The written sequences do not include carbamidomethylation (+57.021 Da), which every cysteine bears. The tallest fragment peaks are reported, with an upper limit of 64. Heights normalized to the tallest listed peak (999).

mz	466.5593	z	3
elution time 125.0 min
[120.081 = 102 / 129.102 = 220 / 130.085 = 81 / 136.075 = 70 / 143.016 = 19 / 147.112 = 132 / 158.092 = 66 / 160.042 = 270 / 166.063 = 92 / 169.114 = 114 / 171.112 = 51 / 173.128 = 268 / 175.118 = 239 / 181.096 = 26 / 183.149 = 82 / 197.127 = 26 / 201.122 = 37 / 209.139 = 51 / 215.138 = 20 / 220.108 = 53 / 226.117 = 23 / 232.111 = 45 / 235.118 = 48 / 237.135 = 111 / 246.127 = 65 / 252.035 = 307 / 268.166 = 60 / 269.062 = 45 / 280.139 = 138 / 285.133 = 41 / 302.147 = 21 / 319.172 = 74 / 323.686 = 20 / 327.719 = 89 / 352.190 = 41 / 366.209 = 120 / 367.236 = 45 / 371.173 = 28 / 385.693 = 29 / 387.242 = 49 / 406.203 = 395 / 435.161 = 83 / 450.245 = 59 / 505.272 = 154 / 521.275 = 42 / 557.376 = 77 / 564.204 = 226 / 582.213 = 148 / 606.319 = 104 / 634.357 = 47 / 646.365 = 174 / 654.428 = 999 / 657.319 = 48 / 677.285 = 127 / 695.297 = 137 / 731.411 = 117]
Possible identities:
- EADHEIPTVSGSR: firm
Chemical formula: C57H92N18O23; Calculated monoisotopic mass: 1396.6583 Da; Protein: Sodium- and chloride-dependent neutral and basic amino acid transporter B(0+) (SLC6A14, Q9UN76); Protein positions: 627-639; Taxon: Homo sapiens; Precursor neutral mass: 1396.656 Da
What each peak is: 175.118 y1+; 319.172 y3+; 406.203 y4+; 505.272 y5+; 606.319 y6+; 352.190 y7++; 582.213 b5+; 695.297 b6+; 158.092 y1-NH3+; 302.147 y3-NH3+; 435.161 b4-H2O+; 564.204 b5-H2O+; 677.285 b6-H2O+

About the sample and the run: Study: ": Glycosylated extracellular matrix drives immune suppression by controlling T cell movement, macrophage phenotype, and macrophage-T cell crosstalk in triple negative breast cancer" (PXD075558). Source species: Homo sapiens. The sample was digested using trypsin. Note that the instrument was Q Exactive.